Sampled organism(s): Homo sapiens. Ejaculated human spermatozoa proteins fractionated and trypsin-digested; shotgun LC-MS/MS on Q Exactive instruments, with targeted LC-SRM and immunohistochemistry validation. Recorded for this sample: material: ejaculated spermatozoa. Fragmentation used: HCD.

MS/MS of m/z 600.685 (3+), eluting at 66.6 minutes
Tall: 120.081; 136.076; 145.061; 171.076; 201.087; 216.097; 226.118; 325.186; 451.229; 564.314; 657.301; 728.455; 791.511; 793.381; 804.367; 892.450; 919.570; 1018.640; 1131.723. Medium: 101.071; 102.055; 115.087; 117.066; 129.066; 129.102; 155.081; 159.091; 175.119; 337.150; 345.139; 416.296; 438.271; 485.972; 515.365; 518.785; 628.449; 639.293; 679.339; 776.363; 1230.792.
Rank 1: SGAEPQVLVQYLVLRK
Estimated confidence: 0.99
Mods: none | Theoretical neutral mass: 1799.0305 Da | Intensity explained: 47% | Bonds covered: 11 of 15 | Species: Homo sapiens | Measured neutral mass: 1799.033 Da
Fragment assignments: immonium Q = 101.071, immonium E = 102.055, a2 = 117.066, y1-H2O = 129.102, immonium Y = 136.076, b2 = 145.061, b3 = 216.097, PQV internal = 325.186, b4 = 345.139, y3 = 416.296, PQVL internal = 438.271, y4 = 515.365, y5 = 628.449, y12++ = 728.455, y6 = 791.511, y7 = 919.570, y8 = 1018.640, y9 = 1131.723, y10 = 1230.792